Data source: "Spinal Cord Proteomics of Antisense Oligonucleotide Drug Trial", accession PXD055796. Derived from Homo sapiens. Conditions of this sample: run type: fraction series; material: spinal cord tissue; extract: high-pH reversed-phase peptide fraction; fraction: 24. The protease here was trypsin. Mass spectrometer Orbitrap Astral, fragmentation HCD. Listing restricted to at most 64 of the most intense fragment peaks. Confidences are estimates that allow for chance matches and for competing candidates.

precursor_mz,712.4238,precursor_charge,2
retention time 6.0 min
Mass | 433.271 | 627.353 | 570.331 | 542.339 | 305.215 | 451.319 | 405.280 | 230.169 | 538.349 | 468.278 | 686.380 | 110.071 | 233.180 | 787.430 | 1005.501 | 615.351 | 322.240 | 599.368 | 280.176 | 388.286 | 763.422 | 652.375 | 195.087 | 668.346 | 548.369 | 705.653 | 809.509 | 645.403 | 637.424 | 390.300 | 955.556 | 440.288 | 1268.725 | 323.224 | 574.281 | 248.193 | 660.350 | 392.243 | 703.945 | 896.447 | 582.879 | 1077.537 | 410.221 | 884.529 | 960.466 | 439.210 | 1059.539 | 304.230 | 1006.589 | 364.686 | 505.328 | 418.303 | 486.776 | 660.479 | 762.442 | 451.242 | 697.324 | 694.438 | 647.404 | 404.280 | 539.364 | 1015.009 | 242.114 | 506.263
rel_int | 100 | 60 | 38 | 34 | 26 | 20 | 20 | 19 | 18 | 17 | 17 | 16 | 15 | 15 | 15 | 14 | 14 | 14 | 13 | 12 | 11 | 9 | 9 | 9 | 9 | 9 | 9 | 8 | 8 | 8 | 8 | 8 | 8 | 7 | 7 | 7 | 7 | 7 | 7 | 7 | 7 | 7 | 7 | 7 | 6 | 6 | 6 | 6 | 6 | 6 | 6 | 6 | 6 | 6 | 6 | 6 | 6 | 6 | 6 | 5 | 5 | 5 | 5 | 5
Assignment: [TMTpro]-YFATVSK[TMTpro]
ID confidence: near certain
Close rivals: none in contention
Modifications: a TMTpro tag on the N-terminus and a TMTpro tag on K7 | Chemical formula: C55[13C]14H108N10[15N]4O17 | Monoisotopic mass: 1422.8368 Da | Precursor error: -2.6 ppm | Matched intensity: 19% | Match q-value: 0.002 | Protein: Unconventional myosin-Vc (MYO5C, Q9NQX4) | Position in protein: 177-183 | Protein's organism: Homo sapiens | Precursor neutral mass: 1422.833 Da | Order not fixed by the main ion series: none
Interpreted peaks: y1 = 451.319 | y2 = 538.349 | y3 = 637.424 | y5 = 809.509 | b1 = 468.278 | b2 = 615.351 | b3 = 686.380 | b4 = 787.430 | a1 = 440.288 | cleaved tag = 305.215